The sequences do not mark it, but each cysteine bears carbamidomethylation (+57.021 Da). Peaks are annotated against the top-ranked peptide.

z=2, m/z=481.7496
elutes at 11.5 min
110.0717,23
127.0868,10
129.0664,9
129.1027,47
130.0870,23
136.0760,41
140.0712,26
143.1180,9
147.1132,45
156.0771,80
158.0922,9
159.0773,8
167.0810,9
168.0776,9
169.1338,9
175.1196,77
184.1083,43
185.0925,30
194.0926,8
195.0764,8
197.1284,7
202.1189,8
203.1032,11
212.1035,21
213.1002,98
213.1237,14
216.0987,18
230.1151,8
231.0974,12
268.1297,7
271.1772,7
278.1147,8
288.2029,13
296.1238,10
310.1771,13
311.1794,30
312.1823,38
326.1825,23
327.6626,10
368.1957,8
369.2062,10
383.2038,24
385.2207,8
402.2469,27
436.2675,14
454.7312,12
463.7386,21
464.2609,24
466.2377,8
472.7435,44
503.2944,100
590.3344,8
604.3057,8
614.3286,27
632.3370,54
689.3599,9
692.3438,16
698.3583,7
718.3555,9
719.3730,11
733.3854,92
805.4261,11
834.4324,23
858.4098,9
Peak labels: y1-NH3 = 158.0922, y1 = 175.1196, a2 = 202.1189, b2-H2O = 212.1035, b2 = 230.1151, y2-NH3 = 271.1772, y2 = 288.2029, y3-NH3 = 385.2207, y3 = 402.2469, parent-H2O++ = 472.7435, y4 = 503.2944, y5-H2O = 614.3286, y5 = 632.3370, y6 = 733.3854, y7 = 834.4324
Assignment: QTTETNIR
Estimated probability: 0.99
Formula: C38H67N13O16
Intensity explained: 35%
Cleavages seen: 7 of 7
Residues whose order the peaks leave open: none

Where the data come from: Derived from Moorella thermoacetica ATCC 39073. Sample details: strain: ATCC 39073. Proteins were proteolysed with trypsin. Instrument: Orbitrap Fusion Lumos, HCD.